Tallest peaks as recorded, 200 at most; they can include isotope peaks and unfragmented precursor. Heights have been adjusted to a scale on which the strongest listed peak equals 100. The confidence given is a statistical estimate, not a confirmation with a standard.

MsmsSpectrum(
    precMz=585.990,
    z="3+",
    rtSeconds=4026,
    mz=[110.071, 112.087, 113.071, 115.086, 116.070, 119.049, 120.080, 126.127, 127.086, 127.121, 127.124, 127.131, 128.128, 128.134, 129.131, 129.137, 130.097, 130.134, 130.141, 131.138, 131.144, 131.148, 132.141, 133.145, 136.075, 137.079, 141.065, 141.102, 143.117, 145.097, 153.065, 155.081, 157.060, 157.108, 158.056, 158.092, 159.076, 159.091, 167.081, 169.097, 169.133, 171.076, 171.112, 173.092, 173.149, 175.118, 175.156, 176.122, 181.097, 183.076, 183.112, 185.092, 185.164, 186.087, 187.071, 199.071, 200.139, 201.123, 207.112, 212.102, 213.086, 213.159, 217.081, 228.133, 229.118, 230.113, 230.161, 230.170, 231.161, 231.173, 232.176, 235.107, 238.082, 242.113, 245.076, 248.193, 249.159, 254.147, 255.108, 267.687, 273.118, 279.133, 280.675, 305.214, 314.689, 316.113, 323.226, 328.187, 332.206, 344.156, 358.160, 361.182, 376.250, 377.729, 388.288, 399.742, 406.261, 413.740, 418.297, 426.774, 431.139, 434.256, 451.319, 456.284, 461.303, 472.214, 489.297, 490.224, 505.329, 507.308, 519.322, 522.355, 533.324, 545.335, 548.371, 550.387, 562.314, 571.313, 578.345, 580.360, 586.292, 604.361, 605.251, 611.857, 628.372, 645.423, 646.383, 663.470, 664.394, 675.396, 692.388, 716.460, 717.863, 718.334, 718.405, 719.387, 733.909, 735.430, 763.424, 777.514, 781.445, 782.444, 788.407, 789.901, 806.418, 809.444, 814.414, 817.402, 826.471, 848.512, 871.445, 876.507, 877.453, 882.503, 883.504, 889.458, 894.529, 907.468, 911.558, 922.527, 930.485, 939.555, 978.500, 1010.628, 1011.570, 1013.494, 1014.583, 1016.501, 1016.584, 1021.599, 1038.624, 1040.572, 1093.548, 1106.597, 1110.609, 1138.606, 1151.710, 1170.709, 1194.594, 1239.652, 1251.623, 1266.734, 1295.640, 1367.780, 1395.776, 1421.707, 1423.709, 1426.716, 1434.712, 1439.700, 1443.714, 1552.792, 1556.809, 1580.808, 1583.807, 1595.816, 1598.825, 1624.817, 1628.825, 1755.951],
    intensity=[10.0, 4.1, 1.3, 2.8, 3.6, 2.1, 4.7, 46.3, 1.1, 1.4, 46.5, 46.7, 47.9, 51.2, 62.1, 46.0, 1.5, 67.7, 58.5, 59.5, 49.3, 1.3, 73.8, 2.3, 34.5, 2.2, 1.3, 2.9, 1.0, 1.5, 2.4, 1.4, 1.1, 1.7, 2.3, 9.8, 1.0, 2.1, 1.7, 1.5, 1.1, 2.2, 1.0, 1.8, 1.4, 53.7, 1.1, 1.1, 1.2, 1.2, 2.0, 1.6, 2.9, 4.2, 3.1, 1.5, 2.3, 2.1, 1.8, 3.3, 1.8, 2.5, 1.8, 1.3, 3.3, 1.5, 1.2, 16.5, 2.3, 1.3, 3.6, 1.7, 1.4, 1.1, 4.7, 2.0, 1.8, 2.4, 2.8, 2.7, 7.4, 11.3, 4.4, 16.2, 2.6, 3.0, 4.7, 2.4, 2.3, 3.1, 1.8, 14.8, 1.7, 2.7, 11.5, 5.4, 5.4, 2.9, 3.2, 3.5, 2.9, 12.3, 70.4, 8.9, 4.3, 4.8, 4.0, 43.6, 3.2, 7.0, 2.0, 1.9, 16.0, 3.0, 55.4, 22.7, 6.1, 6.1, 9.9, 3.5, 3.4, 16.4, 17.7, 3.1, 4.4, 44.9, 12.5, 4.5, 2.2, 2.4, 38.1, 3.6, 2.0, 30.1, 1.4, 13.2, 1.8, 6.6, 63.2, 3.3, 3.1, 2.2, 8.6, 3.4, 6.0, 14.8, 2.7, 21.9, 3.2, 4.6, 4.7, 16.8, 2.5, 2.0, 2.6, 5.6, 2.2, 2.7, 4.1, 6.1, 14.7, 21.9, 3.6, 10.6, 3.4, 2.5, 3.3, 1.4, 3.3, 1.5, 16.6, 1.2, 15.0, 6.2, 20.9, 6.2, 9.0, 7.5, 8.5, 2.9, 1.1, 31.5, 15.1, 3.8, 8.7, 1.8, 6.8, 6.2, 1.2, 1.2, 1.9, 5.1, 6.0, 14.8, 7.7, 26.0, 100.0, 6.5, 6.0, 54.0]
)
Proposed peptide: [TMTpro]-RTTYLVLDEADR - 99%
Backbone bonds with an ion: 11 of 11
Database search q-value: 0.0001
Protein: Probable ATP-dependent RNA helicase DDX5 (Ddx5, Q61656)
Position in protein: 241-252
Protein's organism: Mus musculus
Measured neutral mass: 1754.948 Da
Stretches of unproven order: none
Labelled peaks: 175.118 y1 | 361.182 y3 | 181.097 y3++ | 490.224 y4 | 605.251 y5 | 718.334 y6 | 817.402 y7 | 930.485 y8 | 1093.548 y9 | 1194.594 y10 | 1295.640 y11 | 231.161 b1++ | 332.206 b3++ | 826.471 b4 | 413.740 b4++ | 939.555 b5 | 1038.624 b6 | 1151.710 b7 | 1266.734 b8 | 1395.776 b9 | 733.909 b10++ | 157.108 y1-H2O | 158.092 y1-NH3 | 273.118 y2-NH3 | 344.156 y3-NH3 | 472.214 y4-H2O | 545.335 b2-NH3 | 646.383 b3-NH3 | 809.444 b4-NH3 | 922.527 b5-NH3 | 1021.599 b6-NH3 | 911.558 a5 | 1010.628 a6 | 1367.780 a9 | 1755.951 precursor | 316.113 internal DEA | 328.187 internal VLD | 358.160 internal LDE | 431.139 internal DEAD | 112.087 imm. R-NH3 | 136.075 imm. Y | 305.214 intact tag | 126.127 reporter | 127.121 reporter | 127.124 reporter | 127.131 reporter | 128.128 reporter | 128.134 reporter | 129.131 reporter | 129.137 reporter | 130.134 reporter | 130.141 reporter | 131.138 reporter | 131.144 reporter | 131.148 reporter | 132.141 reporter | 133.145 reporter | 137.079 imm. Y 13C | 176.122 y1 13C

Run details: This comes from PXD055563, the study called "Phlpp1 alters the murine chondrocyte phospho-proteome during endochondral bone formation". The sample comes from Mus musculus. Proteins were digested with trypsin. The peptides were measured on Orbitrap Fusion Lumos.